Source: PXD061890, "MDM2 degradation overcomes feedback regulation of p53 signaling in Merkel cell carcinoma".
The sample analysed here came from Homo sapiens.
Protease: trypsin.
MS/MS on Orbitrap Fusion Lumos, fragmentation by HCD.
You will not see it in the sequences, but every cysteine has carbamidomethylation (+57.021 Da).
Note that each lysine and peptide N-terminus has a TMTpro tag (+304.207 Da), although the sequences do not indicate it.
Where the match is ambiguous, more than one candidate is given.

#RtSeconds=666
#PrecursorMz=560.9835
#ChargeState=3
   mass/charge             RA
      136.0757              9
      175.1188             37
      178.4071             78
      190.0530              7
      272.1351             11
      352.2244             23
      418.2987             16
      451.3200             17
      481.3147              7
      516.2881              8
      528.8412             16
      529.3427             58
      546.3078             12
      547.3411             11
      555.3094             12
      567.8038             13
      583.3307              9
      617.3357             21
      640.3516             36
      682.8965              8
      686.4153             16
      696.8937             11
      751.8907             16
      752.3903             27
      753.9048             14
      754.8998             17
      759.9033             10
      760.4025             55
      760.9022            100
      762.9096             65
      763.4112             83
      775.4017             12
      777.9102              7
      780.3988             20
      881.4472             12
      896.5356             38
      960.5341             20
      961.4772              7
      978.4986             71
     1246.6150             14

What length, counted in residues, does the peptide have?
Number of residues: 11.

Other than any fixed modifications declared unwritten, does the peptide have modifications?
None.

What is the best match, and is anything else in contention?
1. IERPTYTNLNR: confident

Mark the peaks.
136.0757 -> Imm-Y, 175.1188 -> y1, 272.1351 -> y2-NH3, 352.2244 -> b3++, 418.2987 -> b1, 516.2881 -> y4, 547.3411 -> b2, 555.3094 -> prec-NH3+++, 567.8038 -> y9++, 583.3307 -> b7++, 617.3357 -> y5, 640.3516 -> b8++, 686.4153 -> b3-NH3, 696.8937 -> b9++, 780.3988 -> y6, 881.4472 -> y7, 961.4772 -> y8-NH3, 978.4986 -> y8, 1246.6150 -> y10-NH3

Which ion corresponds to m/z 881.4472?
The m/z 881.4472 peak is y7, meaning the last 7 residues (TYTNLNR), charge 1+.

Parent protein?
Tubulin alpha-1A chain (TUBA1A, Q71U36), residues 219 to 229; the same sequence is also encoded elsewhere (other genes: 7).

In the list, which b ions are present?
b1, b2, b3, b7, b8 and b9.

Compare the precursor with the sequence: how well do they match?
Since the calculated m/z is 560.9833, the error works out to +0.4 ppm.